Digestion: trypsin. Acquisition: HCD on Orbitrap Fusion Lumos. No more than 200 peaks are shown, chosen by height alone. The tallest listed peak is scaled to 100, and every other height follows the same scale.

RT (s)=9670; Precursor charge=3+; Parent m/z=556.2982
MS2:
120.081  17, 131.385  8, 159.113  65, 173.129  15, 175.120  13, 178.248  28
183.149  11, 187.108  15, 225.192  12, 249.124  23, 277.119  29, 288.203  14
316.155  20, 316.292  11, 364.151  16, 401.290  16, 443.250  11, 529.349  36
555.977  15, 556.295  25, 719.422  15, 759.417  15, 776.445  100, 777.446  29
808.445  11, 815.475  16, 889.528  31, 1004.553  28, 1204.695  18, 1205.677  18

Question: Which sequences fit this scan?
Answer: SVFESLDIGW[Trp->Kynurenin]QLLR
Confidence: 90%
Other candidates: none close

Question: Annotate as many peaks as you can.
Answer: {"120.081": "imm. F", "159.113": "a2", "175.120": "y1", "187.108": "b2", "249.124": "internal FE-CO", "277.119": "internal FE", "288.203": "y2", "364.151": "internal FES", "401.290": "y3", "529.349": "y4", "719.422": "y5", "759.417": "y6-NH3", "776.445": "y6", "777.446": "y6 13C", "889.528": "y7", "1004.553": "y8"}

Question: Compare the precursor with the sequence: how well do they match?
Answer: Computed m/z 556.2982, giving +0.1 ppm error.